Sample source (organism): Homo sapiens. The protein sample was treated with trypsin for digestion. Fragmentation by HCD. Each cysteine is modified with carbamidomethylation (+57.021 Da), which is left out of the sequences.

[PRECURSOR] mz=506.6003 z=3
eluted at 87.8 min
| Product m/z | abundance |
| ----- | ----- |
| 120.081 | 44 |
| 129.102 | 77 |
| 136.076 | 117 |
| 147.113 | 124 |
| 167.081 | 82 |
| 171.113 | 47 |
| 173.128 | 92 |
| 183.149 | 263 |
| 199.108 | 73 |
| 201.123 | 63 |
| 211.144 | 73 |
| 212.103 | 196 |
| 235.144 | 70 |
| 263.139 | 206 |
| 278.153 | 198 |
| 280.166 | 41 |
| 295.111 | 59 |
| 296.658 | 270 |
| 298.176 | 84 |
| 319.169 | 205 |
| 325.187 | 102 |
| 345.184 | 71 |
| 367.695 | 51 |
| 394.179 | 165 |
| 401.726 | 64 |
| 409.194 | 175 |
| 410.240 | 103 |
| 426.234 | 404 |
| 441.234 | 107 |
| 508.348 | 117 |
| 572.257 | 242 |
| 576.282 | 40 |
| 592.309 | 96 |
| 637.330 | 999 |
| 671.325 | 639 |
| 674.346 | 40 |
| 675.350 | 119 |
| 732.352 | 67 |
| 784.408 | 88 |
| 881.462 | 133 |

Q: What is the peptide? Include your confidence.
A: TPVQPNPIVYMMK
Match confidence: 98%

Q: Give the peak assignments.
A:
129.102,y1-H2O
136.076,immonium Y
147.113,y1
171.113,a2
183.149,internal PI-CO
199.108,b2
211.144,internal PI
212.103,internal PN
235.144,internal VY-CO
263.139,internal VY
278.153,y2
280.166,b3-H2O
295.111,internal YM
298.176,b3
325.187,internal PVQ
394.179,internal VYM
409.194,y3
426.234,b4
441.234,y7++
572.257,y4
637.330,b6
671.325,y5
784.408,y6
881.462,y7

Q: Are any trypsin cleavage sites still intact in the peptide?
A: Zero missed sites.

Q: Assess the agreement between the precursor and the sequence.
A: The error is +0.6 ppm, given a calculated m/z of 506.6000.

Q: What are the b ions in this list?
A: b2, b3, b4 and b6.